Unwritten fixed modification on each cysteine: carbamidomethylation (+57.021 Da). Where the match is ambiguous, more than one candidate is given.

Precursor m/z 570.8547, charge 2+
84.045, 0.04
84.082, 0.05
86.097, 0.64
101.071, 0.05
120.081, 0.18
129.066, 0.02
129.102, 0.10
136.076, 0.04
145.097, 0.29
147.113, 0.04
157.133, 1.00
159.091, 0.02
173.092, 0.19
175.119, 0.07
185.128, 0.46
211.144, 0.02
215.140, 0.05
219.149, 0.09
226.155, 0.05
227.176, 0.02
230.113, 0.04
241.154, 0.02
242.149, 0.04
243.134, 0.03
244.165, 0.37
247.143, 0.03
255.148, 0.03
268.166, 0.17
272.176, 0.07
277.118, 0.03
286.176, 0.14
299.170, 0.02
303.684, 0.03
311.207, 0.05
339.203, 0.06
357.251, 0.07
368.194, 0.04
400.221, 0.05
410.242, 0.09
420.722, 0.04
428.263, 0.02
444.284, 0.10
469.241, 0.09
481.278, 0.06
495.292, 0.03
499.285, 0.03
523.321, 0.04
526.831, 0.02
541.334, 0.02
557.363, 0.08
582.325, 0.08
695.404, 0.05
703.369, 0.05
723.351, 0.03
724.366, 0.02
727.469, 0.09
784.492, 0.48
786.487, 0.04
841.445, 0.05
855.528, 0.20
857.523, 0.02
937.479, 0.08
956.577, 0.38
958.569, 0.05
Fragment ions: 147.113 y_1, 244.165 y_2, 357.251 y_3, 444.284 y_4, 557.363 y_5, 727.469 y_7, 784.492 y_8, 855.528 y_9, 428.263 y_9^2, 956.577 y_10, 185.128 b_2, 286.176 b_3, 129.102 y_1-H2O, 226.155 y_2-H2O, 268.166 b_3-H2O, 339.203 b_4-H2O, 157.133 a_2, 101.071 internal AG-CO, 129.066 internal AG, 145.097 internal TA-CO, 173.092 internal TA, 211.144 internal LP, 215.140 internal IT, 227.176 internal LL, 230.113 internal TAG, 299.170 internal AGGL, 84.082 immonium K-NH3, 86.097 immonium L/I
Shortlist:
- AITAGGLLSLPK [very strong]
Mods: none
Molecular formula: C52H93N13O15
Cleavages seen: 9 of 11
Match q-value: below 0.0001
Neutral mass: 1139.695 Da

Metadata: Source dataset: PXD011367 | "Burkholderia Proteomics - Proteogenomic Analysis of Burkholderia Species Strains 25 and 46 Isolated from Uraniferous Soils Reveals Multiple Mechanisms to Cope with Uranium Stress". The sample analysed here came from Burkholderia sp. H5.7(2011). The protein sample was treated with trypsin for digestion. These spectra were measured on Q Exactive.